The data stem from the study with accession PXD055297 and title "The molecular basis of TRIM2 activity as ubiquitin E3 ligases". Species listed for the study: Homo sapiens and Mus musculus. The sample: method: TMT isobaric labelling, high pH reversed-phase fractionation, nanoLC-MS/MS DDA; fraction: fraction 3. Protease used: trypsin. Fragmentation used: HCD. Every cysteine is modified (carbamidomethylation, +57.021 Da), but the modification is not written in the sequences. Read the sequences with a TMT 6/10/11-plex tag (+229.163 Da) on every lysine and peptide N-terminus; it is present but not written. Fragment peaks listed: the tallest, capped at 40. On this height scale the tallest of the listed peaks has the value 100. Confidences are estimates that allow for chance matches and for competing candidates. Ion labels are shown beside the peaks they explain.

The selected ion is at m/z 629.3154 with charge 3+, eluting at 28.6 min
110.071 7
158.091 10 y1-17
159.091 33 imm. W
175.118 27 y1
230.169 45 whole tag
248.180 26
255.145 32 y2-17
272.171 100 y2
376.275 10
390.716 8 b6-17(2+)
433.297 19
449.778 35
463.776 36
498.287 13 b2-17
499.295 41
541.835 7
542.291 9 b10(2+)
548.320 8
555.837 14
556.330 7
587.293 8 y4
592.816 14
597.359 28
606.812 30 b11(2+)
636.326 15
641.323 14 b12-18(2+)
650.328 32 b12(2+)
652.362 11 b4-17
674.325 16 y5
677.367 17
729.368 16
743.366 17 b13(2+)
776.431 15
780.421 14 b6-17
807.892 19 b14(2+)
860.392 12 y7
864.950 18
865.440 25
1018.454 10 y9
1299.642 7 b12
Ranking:
- ERPGAGAGTGESWEPR (confident, 99%)
Modifications: only the fixed ones
Calculated monoisotopic mass: 1884.9281 Da
Error: -2.0 ppm
Share of listed intensity explained: 57%
Bonds covered: 8 of 15
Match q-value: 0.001
Source protein: Chondroitin sulfate synthase 2 (Chpf, Q6IQX7)
Taxon: Mus musculus